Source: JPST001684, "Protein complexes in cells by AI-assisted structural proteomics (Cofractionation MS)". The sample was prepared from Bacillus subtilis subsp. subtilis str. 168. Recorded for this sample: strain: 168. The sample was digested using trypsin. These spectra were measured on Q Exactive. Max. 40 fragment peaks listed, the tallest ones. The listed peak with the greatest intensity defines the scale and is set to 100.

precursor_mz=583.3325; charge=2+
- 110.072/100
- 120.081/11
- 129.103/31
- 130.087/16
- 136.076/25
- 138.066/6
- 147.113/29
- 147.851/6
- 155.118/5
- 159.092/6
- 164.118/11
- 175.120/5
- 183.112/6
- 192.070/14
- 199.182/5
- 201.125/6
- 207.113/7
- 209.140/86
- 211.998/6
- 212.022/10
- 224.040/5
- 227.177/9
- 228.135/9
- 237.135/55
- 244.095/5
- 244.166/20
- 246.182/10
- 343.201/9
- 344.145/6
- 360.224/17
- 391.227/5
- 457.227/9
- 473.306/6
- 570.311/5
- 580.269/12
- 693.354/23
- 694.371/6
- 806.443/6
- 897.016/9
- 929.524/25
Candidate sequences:
#1 HVDVEIINVK (50%)
#2 HVDVEILNVK (50%)
These differ only by I and L, which have the same mass.
Ion assignments, taking the likeliest candidate:
  147.113 y1
  246.182 y2
  360.224 y3
  473.306 y4
  929.524 y8
  237.135 b2
  580.269 b5
  693.354 b6
  806.443 b7
  129.103 y1-H2O
  130.087 y1-NH3
  343.201 y3-NH3
  209.140 a2
  199.182 int(II-CO)
  227.177 int(II)
  228.135 int(IN)
  344.145 int(DVE)
  457.227 int(DVEI)
  110.072 imm(H)